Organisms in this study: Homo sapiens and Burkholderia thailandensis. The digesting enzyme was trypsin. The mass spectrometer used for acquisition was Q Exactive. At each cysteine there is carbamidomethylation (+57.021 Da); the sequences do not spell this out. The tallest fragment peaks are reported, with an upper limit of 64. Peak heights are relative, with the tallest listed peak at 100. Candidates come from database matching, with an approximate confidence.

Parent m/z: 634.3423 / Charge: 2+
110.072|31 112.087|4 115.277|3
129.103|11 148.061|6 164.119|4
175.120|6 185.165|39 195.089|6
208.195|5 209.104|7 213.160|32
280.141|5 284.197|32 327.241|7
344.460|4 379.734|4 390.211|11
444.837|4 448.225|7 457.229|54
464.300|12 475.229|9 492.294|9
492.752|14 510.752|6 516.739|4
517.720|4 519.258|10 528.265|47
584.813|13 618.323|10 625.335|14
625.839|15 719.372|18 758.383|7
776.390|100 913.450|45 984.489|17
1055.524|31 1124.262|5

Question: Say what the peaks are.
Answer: 175.120 (y1 +R), 390.211 (y4 +SAG), 519.258 (y5 +E), 618.323 (y6 +V), 719.372 (y7 +T), 776.390 (y8 +G), 913.450 (y9 +H), 457.229 (y9²⁺), 984.489 (y10 +A), 492.752 (y10²⁺), 1055.524 (y11 +A), 528.265 (y11²⁺), 584.813 (y12²⁺ +I), 213.160 (b2 +VI), 284.197 (b3 +A), 492.294 (b5 +AH), 758.383 (y8-H2O), 448.225 (y9-H2O²⁺), 185.165 (a2), 464.300 (a5), 625.335 (prec-H2O²⁺), 195.089 (int HG), 209.104 (int AH), 280.141 (int AAH), 110.072 (immonium H), 112.087 (immonium R-NH3), 625.839 (prec-H2O²⁺ isotope)

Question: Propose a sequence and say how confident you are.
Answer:
1. VIAAHGTVESAGR, probability 99%

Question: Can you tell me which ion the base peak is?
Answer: Ion y8 is the peak at m/z 776.390: the last 8 residues (GTVESAGR), charge 1+.

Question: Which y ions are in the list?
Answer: y1, y4, y5, y6, y7, y8, y9, y10, y11 and y12.

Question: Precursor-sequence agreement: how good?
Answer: Against the calculated m/z of 634.3413, the error is +1.6 ppm.